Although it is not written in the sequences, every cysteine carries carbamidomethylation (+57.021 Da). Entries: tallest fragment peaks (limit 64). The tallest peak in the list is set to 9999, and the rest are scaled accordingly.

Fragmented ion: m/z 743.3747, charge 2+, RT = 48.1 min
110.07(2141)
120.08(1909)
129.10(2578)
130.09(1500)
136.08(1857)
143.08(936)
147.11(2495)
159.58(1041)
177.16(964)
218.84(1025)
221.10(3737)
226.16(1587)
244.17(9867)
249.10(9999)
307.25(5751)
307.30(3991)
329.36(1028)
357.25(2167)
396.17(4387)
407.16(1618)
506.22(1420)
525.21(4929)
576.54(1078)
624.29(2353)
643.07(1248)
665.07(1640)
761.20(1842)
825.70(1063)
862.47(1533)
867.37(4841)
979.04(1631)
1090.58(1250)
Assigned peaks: 147.11 = y(1); 244.17 = y(2); 357.25 = y(3); 862.47 = y(7); 1090.58 = y(9); 249.10 = b(2); 396.17 = b(3); 525.21 = b(4); 867.37 = b(7); 129.10 = y(1)-18; 130.09 = y(1)-17; 226.16 = y(2)-18; 221.10 = a(2); 407.16 = int NEY; 506.22 = int VNEY; 110.07 = imm(H); 120.08 = imm(F); 136.08 = imm(Y)
Possible peptides:
- [Gln->pyro-Glu]-QHFEVNEYVLPK | 0.99
PTMs: cyclisation to pyroglutamate on the N-terminus; Elemental formula: C70H100N16O20; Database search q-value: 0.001; Observed mass: 1484.735 Da; Order not fixed by the main ion series: Q1-H2, N6-E7, Y8-V9

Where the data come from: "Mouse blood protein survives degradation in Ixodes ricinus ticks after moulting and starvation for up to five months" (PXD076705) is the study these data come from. Species: Ixodes ricinus. Pooled ticks were crushed in PBS with protease inhibitor, then reduced, alkylated and cleaned by SP3. Trypsin/Lys-C digest; nano C18 LC with a 66 min gradient; Q Exactive data-dependent acquisition, top 12. Conditions of this sample: material: whole tick protein extract (pooled ticks). Digestion enzyme: trypsin. Acquisition: HCD on Q Exactive HF.